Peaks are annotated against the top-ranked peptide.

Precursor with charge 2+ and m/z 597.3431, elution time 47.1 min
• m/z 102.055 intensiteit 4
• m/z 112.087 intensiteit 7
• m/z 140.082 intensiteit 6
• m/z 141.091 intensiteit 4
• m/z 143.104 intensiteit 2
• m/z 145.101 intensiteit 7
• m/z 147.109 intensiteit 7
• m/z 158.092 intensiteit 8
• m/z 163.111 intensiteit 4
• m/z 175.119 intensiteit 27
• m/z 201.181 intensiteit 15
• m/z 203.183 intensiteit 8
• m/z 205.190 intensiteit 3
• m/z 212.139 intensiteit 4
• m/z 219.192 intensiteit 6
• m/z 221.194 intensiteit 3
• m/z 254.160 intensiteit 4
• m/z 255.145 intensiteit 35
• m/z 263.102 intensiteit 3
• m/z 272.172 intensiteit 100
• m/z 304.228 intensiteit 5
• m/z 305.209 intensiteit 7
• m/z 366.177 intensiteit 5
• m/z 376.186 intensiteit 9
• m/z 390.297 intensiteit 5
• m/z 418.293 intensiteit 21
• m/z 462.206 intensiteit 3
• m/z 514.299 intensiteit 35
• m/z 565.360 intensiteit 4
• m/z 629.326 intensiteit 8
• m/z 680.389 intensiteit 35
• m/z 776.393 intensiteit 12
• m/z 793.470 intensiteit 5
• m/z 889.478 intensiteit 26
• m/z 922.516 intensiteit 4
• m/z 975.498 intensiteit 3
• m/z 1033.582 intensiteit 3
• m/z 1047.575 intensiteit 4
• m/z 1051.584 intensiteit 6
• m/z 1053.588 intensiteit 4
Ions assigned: [(175.119, "y1"), (272.172, "y2"), (514.299, "y4"), (629.326, "y5"), (776.393, "y6"), (418.293, "b1"), (565.360, "b2"), (680.389, "b3"), (793.470, "b4"), (922.516, "b5"), (158.092, "y1-NH3"), (254.160, "y2-H2O"), (255.145, "y2-NH3"), (390.297, "a1"), (263.102, "internal FD"), (376.186, "internal FDI"), (102.055, "imm. E"), (112.087, "imm. R-NH3")]
Proposed peptide: (itraq8)-LFDIEPR - very strong
Mods: an iTRAQ 8-plex tag on the N-terminus | Chemical formula: C48[13C]7H88N13[15N]O15 | Monoisotopic mass: 1192.6759 Da | Error: -3.5 ppm | Explained intensity: 71% | Bond coverage: 6 of 6 | Observed mass: 1192.672 Da | Stretches of unproven order: none

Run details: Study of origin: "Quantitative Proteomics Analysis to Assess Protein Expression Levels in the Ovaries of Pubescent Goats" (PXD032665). Material from Capra hircus was analysed. The sample: strain: Anhui white goat; material: ovary; itraq mix: prepubertal and pubertal ovaries. Cleaved with trypsin. The experiment used Q Exactive HF as its mass spectrometer.